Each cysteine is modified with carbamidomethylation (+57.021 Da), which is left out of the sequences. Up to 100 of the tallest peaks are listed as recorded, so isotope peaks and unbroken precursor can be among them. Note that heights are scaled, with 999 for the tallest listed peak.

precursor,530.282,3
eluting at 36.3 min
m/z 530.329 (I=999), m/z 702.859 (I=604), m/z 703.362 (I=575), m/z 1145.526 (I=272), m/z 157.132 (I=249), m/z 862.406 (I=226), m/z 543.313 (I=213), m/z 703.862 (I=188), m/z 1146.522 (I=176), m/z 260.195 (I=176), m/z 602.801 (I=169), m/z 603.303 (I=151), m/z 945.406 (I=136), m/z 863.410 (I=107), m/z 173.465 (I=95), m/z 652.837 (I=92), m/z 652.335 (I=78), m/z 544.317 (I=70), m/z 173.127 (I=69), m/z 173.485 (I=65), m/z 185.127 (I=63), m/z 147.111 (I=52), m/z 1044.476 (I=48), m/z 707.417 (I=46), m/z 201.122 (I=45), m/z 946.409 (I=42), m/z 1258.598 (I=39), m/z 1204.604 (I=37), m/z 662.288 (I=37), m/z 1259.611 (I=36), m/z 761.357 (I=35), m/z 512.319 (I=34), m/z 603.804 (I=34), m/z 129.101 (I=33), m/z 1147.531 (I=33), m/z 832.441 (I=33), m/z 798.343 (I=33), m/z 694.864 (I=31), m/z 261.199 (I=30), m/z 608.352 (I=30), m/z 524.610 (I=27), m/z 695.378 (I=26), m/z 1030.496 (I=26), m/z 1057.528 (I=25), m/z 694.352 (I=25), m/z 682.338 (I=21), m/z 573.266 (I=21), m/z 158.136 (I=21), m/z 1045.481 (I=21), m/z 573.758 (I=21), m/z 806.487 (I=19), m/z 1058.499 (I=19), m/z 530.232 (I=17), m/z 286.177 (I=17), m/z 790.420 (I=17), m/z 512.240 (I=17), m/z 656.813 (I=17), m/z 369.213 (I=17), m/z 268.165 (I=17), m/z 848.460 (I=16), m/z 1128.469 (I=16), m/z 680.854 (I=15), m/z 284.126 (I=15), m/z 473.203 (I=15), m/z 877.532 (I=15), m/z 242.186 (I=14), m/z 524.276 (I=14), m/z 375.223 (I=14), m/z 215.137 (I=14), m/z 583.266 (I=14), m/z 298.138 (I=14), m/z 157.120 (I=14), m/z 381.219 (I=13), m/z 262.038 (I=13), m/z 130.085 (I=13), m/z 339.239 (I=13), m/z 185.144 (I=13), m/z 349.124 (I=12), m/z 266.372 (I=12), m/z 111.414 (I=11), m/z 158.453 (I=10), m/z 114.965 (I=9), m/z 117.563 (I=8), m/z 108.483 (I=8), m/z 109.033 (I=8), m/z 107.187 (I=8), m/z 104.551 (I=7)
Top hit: AITVFNERDPADIK
Assignment confidence: secure, 99%
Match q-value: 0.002
From protein: Glyceraldehyde-3-phosphate dehydrogenase (SJAG_06622, T0S0Y2)
Location: 73-86
Explained peaks: 147.111 = y1+; 260.195 = y2+; 375.223 = y3+; 543.313 = y5+; 1057.528 = y9+; 1204.604 = y10+; 602.801 = y10++; 652.335 = y11++; 702.859 = y12++; 185.127 = b2+; 286.177 = b3+; 129.101 = y1-H2O+; 130.085 = y1-NH3+; 242.186 = y2-H2O+; 694.352 = y12-NH3++; 268.165 = b3-H2O+; 656.813 = b12-NH3++; 157.132 = a2+; 524.276 = prec-H2O+++; 524.610 = prec-NH3+++; 173.127 = int. TV-CO; 201.122 = int. TV; 215.137 = int. IT; 284.126 = int. DPA; 158.136 = a2+ M+1; 261.199 = y2+ M+1; 544.317 = y5+ M+1; 603.303 = y10++ M+1; 603.804 = y10++ M+2; 652.837 = y11++ M+1; 703.362 = y12++ M+1; 703.862 = y12++ M+2

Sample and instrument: Origin (species): Schizosaccharomyces japonicus. Sample conditions: material: vegetative cells; genotype: Pab2-TurboID fusion; treatment: bait: Pab2-TurboID proximity labeling; extract: streptavidin enrichment of biotinylated proteins. Digest: trypsin. MS/MS on Orbitrap Fusion, fragmentation by HCD.